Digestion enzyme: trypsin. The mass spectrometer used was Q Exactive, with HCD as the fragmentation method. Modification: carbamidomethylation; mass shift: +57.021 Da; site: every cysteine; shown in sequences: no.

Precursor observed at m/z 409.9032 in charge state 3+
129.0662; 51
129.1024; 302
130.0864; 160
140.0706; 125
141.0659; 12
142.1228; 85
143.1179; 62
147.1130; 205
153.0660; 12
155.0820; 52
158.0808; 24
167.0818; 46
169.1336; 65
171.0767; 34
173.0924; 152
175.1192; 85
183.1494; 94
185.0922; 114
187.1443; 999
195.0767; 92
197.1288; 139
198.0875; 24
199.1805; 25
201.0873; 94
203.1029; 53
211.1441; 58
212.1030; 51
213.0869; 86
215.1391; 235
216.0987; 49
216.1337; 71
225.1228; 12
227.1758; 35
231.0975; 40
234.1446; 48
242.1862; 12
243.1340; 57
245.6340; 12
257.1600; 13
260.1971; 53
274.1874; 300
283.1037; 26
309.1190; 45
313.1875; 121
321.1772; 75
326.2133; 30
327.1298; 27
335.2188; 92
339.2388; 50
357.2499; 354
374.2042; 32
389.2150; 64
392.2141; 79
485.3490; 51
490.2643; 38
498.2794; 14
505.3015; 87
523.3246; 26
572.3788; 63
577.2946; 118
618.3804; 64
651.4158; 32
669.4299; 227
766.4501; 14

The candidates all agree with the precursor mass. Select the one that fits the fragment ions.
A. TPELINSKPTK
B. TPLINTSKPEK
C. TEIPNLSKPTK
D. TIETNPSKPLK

TIETNPSKPLK, choice D.

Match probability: 0.99
Assigned peaks:
y1	147.1130
y2	260.1971
y3	357.2499
y4	485.3490
y5	572.3788
y6	669.4299
y6(2+)	335.2188
b2	215.1391
y1-H2O	129.1024
y1-NH3	130.0864
y2-H2O	242.1862
y3-H2O	339.2388
y6-H2O	651.4158
y6-H2O(2+)	326.2133
y7-NH3	766.4501
y9-H2O(2+)	498.2794
b2-H2O	197.1288
a2	187.1443
int(PS-H2O)	167.0818
int(PL-CO)	183.1494
int(PS)	185.0922
int(TN-H2O)	198.0875
int(ET-CO)	203.1029
int(PL)	211.1441
int(NP)	212.1030
int(ET-H2O)	213.0869
int(TN)	216.0987
int(SK)	216.1337
int(IE-H2O)	225.1228
int(ET)	231.0975
int(IE)	243.1340
int(PSK)	313.1875
int(PSKPL)	523.3246